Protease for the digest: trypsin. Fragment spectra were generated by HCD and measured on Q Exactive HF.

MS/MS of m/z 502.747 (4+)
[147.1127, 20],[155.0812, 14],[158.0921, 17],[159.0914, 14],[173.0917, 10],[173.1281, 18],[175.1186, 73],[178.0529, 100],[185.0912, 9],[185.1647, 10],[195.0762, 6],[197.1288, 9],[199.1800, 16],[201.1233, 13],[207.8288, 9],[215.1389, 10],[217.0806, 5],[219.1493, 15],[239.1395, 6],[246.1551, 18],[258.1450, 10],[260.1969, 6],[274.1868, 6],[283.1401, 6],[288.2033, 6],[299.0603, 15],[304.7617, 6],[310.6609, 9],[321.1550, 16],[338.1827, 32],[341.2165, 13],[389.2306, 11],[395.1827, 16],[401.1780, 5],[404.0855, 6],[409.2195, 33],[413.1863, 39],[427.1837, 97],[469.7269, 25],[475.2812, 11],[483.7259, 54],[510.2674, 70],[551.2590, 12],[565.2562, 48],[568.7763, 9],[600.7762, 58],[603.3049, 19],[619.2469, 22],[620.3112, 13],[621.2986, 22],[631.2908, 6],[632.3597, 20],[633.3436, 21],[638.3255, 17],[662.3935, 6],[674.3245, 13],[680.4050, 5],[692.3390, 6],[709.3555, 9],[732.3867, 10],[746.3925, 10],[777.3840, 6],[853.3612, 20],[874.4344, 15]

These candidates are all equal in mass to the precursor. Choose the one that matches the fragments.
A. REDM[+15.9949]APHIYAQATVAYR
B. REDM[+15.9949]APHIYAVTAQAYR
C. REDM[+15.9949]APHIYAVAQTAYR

Best fit: C

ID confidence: 0.99
Interpreted peaks:
ion	m/z
y1	175.1186
y2	338.1827
y3	409.2195
y4	510.2674
y5	638.3255
y6	709.3555
b3	401.1780
b5	619.2469
b7	853.3612
b7++	427.1837
b8++	483.7259
b9++	565.2562
b10++	600.7762
y1-NH3	158.0921
y2-NH3	321.1550
y5-H2O	620.3112
y5-NH3	621.2986
y5-H2O++	310.6609
y6-NH3	692.3390
TA-H2O internal	155.0812
TA internal	173.0917